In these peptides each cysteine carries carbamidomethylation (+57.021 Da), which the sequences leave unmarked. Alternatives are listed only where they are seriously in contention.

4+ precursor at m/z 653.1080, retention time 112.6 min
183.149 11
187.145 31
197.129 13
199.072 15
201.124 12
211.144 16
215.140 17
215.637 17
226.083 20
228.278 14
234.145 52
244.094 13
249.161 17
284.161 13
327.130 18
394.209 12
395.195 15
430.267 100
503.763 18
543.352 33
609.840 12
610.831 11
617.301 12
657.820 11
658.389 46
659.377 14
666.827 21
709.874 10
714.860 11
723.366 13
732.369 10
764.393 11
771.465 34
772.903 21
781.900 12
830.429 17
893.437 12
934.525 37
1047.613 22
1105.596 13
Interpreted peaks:
- 234.15: y2 +SK
- 430.27: y4 +PV
- 215.64: y4^2+
- 543.35: y5 +L
- 771.47: y7 +LD
- 934.53: y8 +Y
- 1047.61: y9 +I
- 244.09: b2 +EN
- 732.37: b12^2+
- 781.90: b13^2+ +V
- 226.08: b2-H2O
- 327.13: b3-H2O
- 666.83: b11-H2O^2+
- 723.37: b12-H2O^2+
- 772.90: b13-H2O^2+
- 183.15: int LP-CO
- 187.15: int TI-CO
- 197.13: int PV
- 211.14: int LP
- 215.14: int TI
- 284.16: int PVS
Putative peptide: ENTIEELMRPHLVIYLDLPVSK
Probability correct: 0.90
Modified residues: none
Precursor mass error: +3.6 ppm
Cleavages seen: 8 of 21
Source protein: NADH dehydrogenase [ubiquinone] 1 alpha subcomplex subunit 10, mitochondrial (101745480, A0A8R2ALS2)
Protein positions: 214-235
Taxon: Bombyx mori
Measured neutral mass: 2608.403 Da
Order not fixed by the main ion series: E1-N2, T3-L12, L16-D17, P19-V20, S21-K22

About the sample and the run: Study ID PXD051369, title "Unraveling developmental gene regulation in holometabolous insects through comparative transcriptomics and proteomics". Organism(s): Bombyx mori. The sample: material: whole animal; time: egg, freshly laid (white); stage: egg. enzyme=trypsin. Which instrument and fragmentation? Orbitrap Exploris 480 and HCD.